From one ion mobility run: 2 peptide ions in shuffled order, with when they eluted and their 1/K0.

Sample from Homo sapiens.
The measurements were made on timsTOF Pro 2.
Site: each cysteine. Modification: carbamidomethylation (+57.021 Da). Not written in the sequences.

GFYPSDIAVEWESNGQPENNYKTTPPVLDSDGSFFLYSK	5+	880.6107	45.4	1.220
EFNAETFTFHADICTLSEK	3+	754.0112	36.6	1.061